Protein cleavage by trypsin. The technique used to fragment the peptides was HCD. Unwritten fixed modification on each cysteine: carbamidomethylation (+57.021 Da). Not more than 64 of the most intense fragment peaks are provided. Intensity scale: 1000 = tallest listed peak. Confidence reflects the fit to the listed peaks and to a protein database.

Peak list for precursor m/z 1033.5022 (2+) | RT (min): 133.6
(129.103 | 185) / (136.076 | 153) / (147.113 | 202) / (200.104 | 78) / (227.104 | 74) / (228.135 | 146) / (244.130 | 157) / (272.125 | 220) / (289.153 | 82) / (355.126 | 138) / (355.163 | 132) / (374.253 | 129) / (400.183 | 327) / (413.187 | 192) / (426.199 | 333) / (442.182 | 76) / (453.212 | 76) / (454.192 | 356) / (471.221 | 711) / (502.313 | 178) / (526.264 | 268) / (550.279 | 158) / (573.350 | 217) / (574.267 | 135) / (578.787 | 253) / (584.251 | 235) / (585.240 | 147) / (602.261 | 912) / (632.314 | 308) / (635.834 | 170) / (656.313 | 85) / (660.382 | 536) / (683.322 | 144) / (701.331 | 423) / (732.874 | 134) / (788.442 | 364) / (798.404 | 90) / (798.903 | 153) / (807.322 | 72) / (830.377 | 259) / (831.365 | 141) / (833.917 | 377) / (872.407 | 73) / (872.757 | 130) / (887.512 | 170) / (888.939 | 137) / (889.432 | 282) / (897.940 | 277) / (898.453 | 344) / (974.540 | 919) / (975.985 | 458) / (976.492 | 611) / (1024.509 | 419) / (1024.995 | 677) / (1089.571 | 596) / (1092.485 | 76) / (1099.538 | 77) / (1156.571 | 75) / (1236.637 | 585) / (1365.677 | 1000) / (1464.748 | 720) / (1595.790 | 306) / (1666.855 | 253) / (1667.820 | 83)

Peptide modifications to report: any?
Yes, the peptide carries deamidation on N1.

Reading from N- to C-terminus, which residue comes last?
Residue: lysine (K).

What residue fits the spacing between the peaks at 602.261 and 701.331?
gap=99.070; residue=valine (V); residue mass=99.068

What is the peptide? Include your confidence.
N[+0.9840]GVQAMVEFDSVQSAQRAK, high

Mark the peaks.
y1-H2O 129.103; y1 147.113; int. QA 200.104; int. VQ 228.135; a3 244.130; b3 272.125; y3 374.253; b4 400.183; b5-H2O 453.212; b5-NH3 454.192; b5 471.221; y4 502.313; y5 573.350; a6 574.267; b6-H2O 584.251; b6-NH3 585.240; b6 602.261; y6 660.382; b7-H2O 683.322; b7 701.331; y13(2+) 732.874; y7 788.442; y14(2+) 798.404; y14(2+) 13C 798.903; b8 830.377; y15(2+) 833.917; y8 887.512; y16-H2O(2+) 888.939; y16-NH3(2+) 889.432; y16(2+) 897.940; y9 974.540; y18(2+) 975.985; y18(2+) 13C 976.492; parent-H2O(2+) 1024.509; parent-NH3(2+) 1024.995; y10 1089.571; b10 1092.485; y11 1236.637; y12 1365.677; y13 1464.748; y14 1595.790